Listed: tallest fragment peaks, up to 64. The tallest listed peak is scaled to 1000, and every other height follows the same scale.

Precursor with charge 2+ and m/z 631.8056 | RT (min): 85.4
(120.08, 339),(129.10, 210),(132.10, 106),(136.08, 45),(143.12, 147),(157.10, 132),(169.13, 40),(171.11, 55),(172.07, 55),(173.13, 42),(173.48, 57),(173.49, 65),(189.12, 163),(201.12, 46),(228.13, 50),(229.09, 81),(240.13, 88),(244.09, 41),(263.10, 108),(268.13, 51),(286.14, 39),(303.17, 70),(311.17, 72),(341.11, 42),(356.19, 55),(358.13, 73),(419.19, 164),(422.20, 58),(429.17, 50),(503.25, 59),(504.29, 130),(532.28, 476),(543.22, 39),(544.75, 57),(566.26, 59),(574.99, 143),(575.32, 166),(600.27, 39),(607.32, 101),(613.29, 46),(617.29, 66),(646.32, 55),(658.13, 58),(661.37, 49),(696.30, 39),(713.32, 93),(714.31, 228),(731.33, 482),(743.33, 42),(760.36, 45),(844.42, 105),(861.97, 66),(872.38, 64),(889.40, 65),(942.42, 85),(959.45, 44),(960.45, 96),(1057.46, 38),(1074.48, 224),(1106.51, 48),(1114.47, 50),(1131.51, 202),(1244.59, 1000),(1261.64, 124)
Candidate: GVFDINNEANGI
Confidence in the match: high
Chemical formula: C54H83N15O20
From protein: Ras-related protein Rab-2A (RAB2A, P61019)
Location: 174-185
Taxon: Homo sapiens
Annotated peaks:
* 132.10 = y1
* 189.12 = y2
* 303.17 = y3
* 503.25 = y5
* 617.29 = y6
* 731.33 = y7
* 844.42 = y8
* 959.45 = y9
* 1106.51 = y10
* 157.10 = b2
* 419.19 = b4
* 532.28 = b5
* 646.32 = b6
* 760.36 = b7
* 889.40 = b8
* 960.45 = b9
* 1074.48 = b10
* 1131.51 = b11
* 171.11 = y2-H2O
* 286.14 = y3-NH3
* 356.19 = y4-H2O
* 600.27 = y6-NH3
* 713.32 = y7-H2O
* 714.31 = y7-NH3
* 743.33 = b7-NH3
* 872.38 = b8-NH3
* 1057.46 = b10-NH3
* 1114.47 = b11-NH3
* 129.10 = a2
* 172.07 = internal-NG
* 228.13 = internal-IN
* 229.09 = internal-NN
* 244.09 = internal-NE
* 263.10 = internal-FD
* 358.13 = internal-NNE
* 429.17 = internal-NNEA
* 120.08 = F immonium

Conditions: This sample is of Homo sapiens origin. Sample details: run type: fraction series; strain: SK-N-MC expressing HLA-A*02:01; material: cells; health: Ewing sarcoma; treatment: untreated; extract: HLA class I peptides (bb7.2 immunoprecipitation); fraction: 3. Sample preparation did not include digestion with a protease. Analysis was carried out on Orbitrap Fusion.